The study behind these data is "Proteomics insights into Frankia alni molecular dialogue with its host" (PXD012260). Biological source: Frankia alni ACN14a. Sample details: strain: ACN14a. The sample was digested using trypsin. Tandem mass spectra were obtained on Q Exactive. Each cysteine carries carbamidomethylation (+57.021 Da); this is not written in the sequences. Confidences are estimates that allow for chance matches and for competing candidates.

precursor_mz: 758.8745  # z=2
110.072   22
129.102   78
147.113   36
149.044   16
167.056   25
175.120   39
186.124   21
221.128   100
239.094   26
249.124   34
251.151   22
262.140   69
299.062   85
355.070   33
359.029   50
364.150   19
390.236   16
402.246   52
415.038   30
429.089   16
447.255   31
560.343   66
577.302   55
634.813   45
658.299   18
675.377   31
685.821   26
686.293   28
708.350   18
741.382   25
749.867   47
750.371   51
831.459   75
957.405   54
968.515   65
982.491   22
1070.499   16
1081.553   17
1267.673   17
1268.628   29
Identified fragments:
221.128: a2
129.102: y1-H2O
831.459: y8
262.140: y2
560.343: y5
968.515: y9
577.302: y11++
957.405: b9
750.371: p-NH3++
749.867: p-H2O++
634.813: y12++
147.113: y1
249.124: b2
447.255: y4
675.377: y6
1268.628: y12
686.293: b6
685.821: b13++
110.072: imm H
186.124: internal GK
364.150: b3
708.350: y13++
658.299: a6
1070.499: b10
390.236: y3
Ranked matches:
* TFN(deam)GQHGVDLGKDK (confidence 0.99)
Modified residues: deamidation on N3
Share of listed intensity explained: 69%
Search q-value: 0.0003
From protein: Chaperone protein DnaK (dnaK, Q0RBC4)
Observed mass: 1515.734 Da
Stretches of unproven order: G4-Q5, G7-V8